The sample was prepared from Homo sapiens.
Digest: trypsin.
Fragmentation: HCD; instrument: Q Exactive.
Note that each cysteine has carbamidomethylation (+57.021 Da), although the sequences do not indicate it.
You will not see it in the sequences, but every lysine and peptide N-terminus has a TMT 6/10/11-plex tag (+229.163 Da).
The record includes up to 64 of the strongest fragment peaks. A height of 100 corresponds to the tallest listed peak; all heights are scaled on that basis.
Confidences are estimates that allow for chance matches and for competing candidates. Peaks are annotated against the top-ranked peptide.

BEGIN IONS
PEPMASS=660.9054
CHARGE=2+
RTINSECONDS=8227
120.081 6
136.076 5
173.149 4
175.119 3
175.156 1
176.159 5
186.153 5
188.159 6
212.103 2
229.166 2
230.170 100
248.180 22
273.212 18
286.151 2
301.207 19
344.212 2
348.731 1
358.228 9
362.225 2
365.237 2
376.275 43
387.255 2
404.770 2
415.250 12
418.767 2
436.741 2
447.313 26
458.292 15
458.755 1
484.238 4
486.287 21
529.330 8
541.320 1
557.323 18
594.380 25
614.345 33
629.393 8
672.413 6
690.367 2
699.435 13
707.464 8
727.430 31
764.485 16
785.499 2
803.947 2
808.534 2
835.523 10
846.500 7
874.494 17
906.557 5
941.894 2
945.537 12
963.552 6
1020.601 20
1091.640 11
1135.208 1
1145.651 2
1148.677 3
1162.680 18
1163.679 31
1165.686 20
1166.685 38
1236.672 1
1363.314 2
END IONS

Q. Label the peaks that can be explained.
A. y1 +K = 376.28, y2 +A = 447.31, y3 +F = 594.38, y4 +L = 707.46, y5 +G = 764.49, y6 +A = 835.52, y7 +A = 906.56, y9 +GG = 1020.60, b1 +A = 301.21, b2 +G = 358.23, b3 +G = 415.25, b4 +A = 486.29, b5 +A = 557.32, b6 +G = 614.35, b7 +L = 727.43, b8 +F = 874.49, b9 +A = 945.54, a1 = 273.21, a3 = 387.26, a4 = 458.29, a5 = 529.33, a7 = 699.44, a8 = 846.50, immonium F = 120.08, cleaved tag = 230.17

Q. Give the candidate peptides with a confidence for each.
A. AGGAAGLFAK [99%]

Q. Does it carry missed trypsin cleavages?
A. No missed sites.

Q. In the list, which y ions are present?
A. y1, y2, y3, y4, y5, y6, y7 and y9.